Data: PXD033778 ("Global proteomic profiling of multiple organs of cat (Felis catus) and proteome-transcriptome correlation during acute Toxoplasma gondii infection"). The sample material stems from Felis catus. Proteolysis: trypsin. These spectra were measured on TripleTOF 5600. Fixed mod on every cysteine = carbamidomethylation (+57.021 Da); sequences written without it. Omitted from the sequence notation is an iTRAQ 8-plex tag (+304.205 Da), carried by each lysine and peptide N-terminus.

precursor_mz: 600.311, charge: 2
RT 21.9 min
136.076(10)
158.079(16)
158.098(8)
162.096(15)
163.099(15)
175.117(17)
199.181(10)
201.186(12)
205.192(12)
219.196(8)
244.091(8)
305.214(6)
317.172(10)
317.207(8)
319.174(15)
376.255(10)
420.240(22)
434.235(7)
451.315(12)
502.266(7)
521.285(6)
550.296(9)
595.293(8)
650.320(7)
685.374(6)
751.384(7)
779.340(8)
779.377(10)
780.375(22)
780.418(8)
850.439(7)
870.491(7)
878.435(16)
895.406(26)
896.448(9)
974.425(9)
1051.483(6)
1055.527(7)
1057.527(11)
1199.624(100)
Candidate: DTEEVFR
Match probability: 0.99
Formula: C45[13C]7H82N13[15N]O18; Theoretical neutral mass: 1198.6137 Da; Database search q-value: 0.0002; From protein: BCL2 antagonist/killer 1 (BAK1, A0ABI7ZYD8); Residues: 30-36; Order not fixed by the main ion series: none
Annotation:
136.076(10) = n/a
158.079(16) = n/a
158.098(8) = n/a
162.096(15) = n/a
163.099(15) = n/a
175.117(17) = y1
199.181(10) = n/a
201.186(12) = n/a
205.192(12) = n/a
219.196(8) = n/a
244.091(8) = n/a
305.214(6) = n/a
317.172(10) = n/a
317.207(8) = n/a
319.174(15) = n/a
376.255(10) = n/a
420.240(22) = b1
434.235(7) = n/a
451.315(12) = n/a
502.266(7) = n/a
521.285(6) = b2
550.296(9) = y4
595.293(8) = n/a
650.320(7) = b3
685.374(6) = n/a
751.384(7) = n/a
779.340(8) = n/a
779.377(10) = b4
780.375(22) = y6
780.418(8) = n/a
850.439(7) = a5
870.491(7) = n/a
878.435(16) = b5
895.406(26) = n/a
896.448(9) = n/a
974.425(9) = n/a
1051.483(6) = n/a
1055.527(7) = n/a
1057.527(11) = n/a
1199.624(100) = n/a